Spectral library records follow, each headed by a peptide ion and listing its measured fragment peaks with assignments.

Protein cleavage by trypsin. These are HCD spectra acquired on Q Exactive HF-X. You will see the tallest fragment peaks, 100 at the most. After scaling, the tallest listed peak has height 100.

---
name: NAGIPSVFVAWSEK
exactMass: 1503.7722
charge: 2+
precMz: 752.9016
peak_mz: [1319.7101,1277.6479,1276.6614,1190.6923,1155.6647,1149.6080,1134.6332,1131.5963,1056.5748,1052.5607,1020.5878,989.4871,965.5253,957.5129,932.5132,905.5690,874.4474,866.4540,842.4767,833.4453,806.5038,787.4197,769.4264,735.3742,734.3605,719.3749,657.4008,620.3132,601.3423,583.3303,575.8139,575.3049,555.3685,549.2740,530.3002,529.2731,442.2819,431.2341,426.2769,419.1932,409.6982,403.7536,387.0882,369.0974,361.1923,357.1842,356.1966,350.1573,328.2019,327.2091,322.1602,315.1705,311.1761,300.9460,300.9028,286.1435,284.1649,278.1538,272.1748,266.1539,247.1462,246.1603,243.1346,243.1120,242.1530,228.1373,227.1060,226.0853,224.1414,219.1516,215.1416,214.1577,213.1628,202.0847,201.1262,200.1414,199.1830,197.1309,186.0898,185.1678,185.0950,183.1514,175.1213,169.1358,169.0632,159.0940,158.0944,157.1356,147.1149,143.1194,141.0675,136.0773,130.0883,129.1038,129.0674,127.7306,120.0826,110.0731,102.0567,101.0725]
rel_int: [5,4,3,5,7,88,4,6,5,3,4,3,7,7,3,3,3,8,5,6,16,3,3,4,5,4,3,14,6,3,3,7,3,14,3,3,5,4,3,3,6,6,11,3,4,3,15,8,19,7,9,7,4,14,3,4,3,3,4,5,3,3,3,100,4,15,3,5,3,4,5,7,3,21,4,14,8,8,91,4,4,3,5,5,5,4,11,3,11,3,3,9,3,12,3,3,16,3,3,5]
label: ["y12",null,null,null,null,"y10",null,"y10-H2O",null,"y9",null,null,"y8",null,null,null,null,"y7",null,null,null,null,null,null,null,"y6",null,"y5","int. PSVFVA",null,null,"y10^2",null,"y4","int. PSVFV",null,null,"int. PSVF",null,null,null,null,null,null,null,null,"b4",null,"a4",null,null,null,null,null,null,null,"int. PSV",null,null,"int. PSV-H2O","int. VF",null,null,"b3","int. AGI",null,null,"b3-NH3",null,"int. VF-CO",null,null,null,null,null,null,null,null,"b2",null,"int. PS",null,null,null,"b2-NH3","immonium W","a2",null,"y1",null,null,null,"y1-NH3","y1-H2O","int. AG",null,"immonium F",null,"immonium E","int. AG-CO"]
Confidence: 99%

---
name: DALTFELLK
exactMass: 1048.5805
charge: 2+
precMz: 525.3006
peak_mz: [951.5714,950.5701,949.5766,933.5539,865.4760,863.5380,845.5169,839.4385,804.6755,804.5009,804.3231,803.4991,802.4954,801.4901,785.4871,760.4411,752.3930,750.4492,690.4125,689.4095,688.4091,673.4047,672.3883,649.4008,637.3629,604.3409,589.3665,588.3639,587.3617,586.3292,576.3087,575.2973,517.7708,516.2979,515.8100,502.3285,491.2558,473.3337,473.2547,472.3307,459.2812,458.7830,444.2585,443.2588,423.2668,419.3689,419.3102,415.2585,401.2078,390.2065,383.1952,378.1710,377.2061,373.2849,360.2250,359.2133,358.2185,343.2209,342.2154,331.1719,330.1698,300.9244,300.1595,277.1230,272.1816,262.1652,261.1636,260.2006,255.1522,254.1534,249.1262,246.1585,245.1606,245.1317,233.1680,229.1294,221.1317,217.1365,216.7993,216.7756,215.1416,201.1235,200.1456,187.1463,187.0737,175.1214,170.0626,159.0938,159.0785,157.1355,147.1147,141.0674,139.1140,132.0827,130.0877,130.0661,129.1040,120.0827,105.7274,104.0546]
rel_int: [82,23,6,2,8,17,2,2,3,94,2,81,28,5,2,4,11,44,63,40,13,2,3,20,4,4,12,12,6,3,2,2,3,3,3,4,10,23,3,14,2,2,3,2,2,2,3,2,2,6,3,8,4,5,4,6,5,2,2,3,3,5,6,4,7,2,2,6,5,2,4,3,3,74,7,2,3,100,2,2,7,2,2,6,28,13,7,9,36,2,9,6,2,2,4,2,6,14,2,3]
label: [null,null,null,null,null,"y7","y7-H2O",null,null,null,null,null,null,null,null,null,null,"y6",null,null,null,null,null,"y5",null,null,null,null,null,null,null,null,null,"prec-H2O^2",null,"y4",null,null,null,null,"y8-NH3^2","y8-H2O^2",null,null,"y7-H2O^2",null,null,null,"b4",null,"b4-H2O",null,null,"y3",null,null,null,null,null,null,null,null,"b3",null,null,null,null,"y2",null,null,null,null,null,null,null,null,null,null,null,null,null,null,null,null,"b2",null,null,null,"a2",null,"y1",null,null,null,"y1-NH3",null,"y1-H2O","immonium F",null,null]
Confidence: 90%

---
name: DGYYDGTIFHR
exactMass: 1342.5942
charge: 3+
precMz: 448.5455
peak_mz: [1008.4990,845.4368,828.4162,827.4246,783.4064,737.4351,730.4095,707.3668,706.3687,704.3917,685.4849,684.4204,683.4291,680.4332,679.4286,673.3910,648.3685,638.3662,637.3635,617.3614,597.3059,572.3383,549.2971,522.2826,521.2859,520.2830,504.7560,504.2712,495.7459,459.2519,439.2254,436.2085,431.2419,423.2225,420.2372,419.1606,414.2169,365.7079,356.7022,355.2031,345.6738,345.1741,337.1971,336.1230,328.1928,312.1824,300.9611,300.9179,299.1427,290.1173,286.6729,279.1012,274.1064,260.1982,254.1536,251.1059,248.1642,244.1690,233.0959,231.0803,230.1537,230.1286,228.1012,226.1583,216.1016,215.1416,213.1625,207.1146,201.1260,197.1313,193.0995,189.0898,187.1469,185.1672,185.1305,183.1520,181.0636,175.1217,173.1307,173.0581,161.0942,159.0939,159.0787,147.1148,145.0627,143.1195,143.0834,136.0775,131.0834,130.0880,129.1041,129.0675,127.0521,120.0825,119.0509,116.0724,110.0731,105.0676,104.0544,103.0407]
rel_int: [2,13,1,2,2,2,14,9,3,13,2,1,2,4,4,2,2,6,4,5,3,12,2,2,4,3,10,2,3,23,2,2,2,8,2,3,4,7,2,2,4,2,2,4,1,7,2,2,8,7,2,5,3,2,2,6,2,12,4,3,6,2,2,2,3,2,2,1,6,2,6,4,5,3,3,3,2,11,6,6,7,5,2,7,8,4,5,100,3,3,9,2,5,9,3,6,3,4,2,2]
label: ["y8","y7","y7-NH3","y7-H2O",null,null,"y6",null,null,null,null,null,null,null,null,"y5",null,null,null,null,null,"y4",null,null,null,null,"y8^2",null,"y8-H2O^2","y3",null,null,null,"y7^2",null,null,"y7-H2O^2","y6^2","y6-H2O^2",null,null,null,"y5^2","b3","y5-H2O^2","y2",null,null,null,null,"y4^2","int. YD","int. DGT",null,null,"int. YD-CO",null,null,null,null,null,"y3^2",null,null,null,"int. TI",null,null,null,"int. TI-H2O",null,null,"int. TI-CO",null,null,null,null,"y1",null,"b2",null,null,"int. GT",null,"a2",null,null,"immonium Y","int. GT-CO",null,null,null,null,"immonium F",null,null,"immonium H",null,null,null]
Confidence: 99%